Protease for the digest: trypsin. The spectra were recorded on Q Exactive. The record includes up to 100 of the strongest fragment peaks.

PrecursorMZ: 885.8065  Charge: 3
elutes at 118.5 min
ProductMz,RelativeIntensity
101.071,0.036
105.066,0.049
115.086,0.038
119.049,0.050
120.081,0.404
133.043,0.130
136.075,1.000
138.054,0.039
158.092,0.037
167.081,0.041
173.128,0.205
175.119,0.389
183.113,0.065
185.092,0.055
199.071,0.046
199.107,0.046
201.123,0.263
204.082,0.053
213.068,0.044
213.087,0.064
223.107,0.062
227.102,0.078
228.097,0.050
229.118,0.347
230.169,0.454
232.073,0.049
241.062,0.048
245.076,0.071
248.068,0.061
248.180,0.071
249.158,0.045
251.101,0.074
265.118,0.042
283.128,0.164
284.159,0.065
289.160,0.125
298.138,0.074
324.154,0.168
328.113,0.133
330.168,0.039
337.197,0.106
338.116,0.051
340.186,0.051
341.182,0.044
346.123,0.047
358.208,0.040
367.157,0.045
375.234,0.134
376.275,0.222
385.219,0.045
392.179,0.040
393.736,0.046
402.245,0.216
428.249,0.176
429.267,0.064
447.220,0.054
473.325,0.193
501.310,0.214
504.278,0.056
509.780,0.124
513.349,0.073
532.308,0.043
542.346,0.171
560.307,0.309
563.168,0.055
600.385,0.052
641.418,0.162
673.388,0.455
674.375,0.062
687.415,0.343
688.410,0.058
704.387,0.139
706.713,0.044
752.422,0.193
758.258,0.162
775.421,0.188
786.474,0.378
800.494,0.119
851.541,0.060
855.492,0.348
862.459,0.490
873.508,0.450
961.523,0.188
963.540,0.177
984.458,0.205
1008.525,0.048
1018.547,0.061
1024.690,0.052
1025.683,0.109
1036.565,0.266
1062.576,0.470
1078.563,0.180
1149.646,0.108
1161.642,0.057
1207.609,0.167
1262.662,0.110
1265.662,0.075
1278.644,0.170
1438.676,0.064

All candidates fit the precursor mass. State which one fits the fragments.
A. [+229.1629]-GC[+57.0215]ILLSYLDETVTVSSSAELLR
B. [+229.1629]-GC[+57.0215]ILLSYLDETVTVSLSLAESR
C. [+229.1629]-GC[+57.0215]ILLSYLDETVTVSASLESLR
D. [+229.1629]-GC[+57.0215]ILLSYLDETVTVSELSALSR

Option C.

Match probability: 99%
Fragment annotation:
y_1 175.12
y_3 375.23
y_4 504.28
y_6 704.39
y_7 775.42
y_8 862.46
y_9 961.52
y_10 1062.58
y_11 1161.64
b_2 447.22
b_3 560.31
b_4 673.39
b_5 786.47
b_6 873.51
b_7 1036.57
b_8 1149.65
y_1-17 158.09
y_3-17 358.21
b_6-18 855.49
b_7-18 1018.55
a_3 532.31
internal LS-28 173.13
internal LS-18 183.11
internal LS 201.12
internal SY-28 223.11
internal LD 229.12
internal DE 245.08
internal SY 251.10
internal DET-18 328.11
internal DET 346.12
internal YLD 392.18
immonium C(cam) 133.04
immonium Y 136.08
tag ion 230.17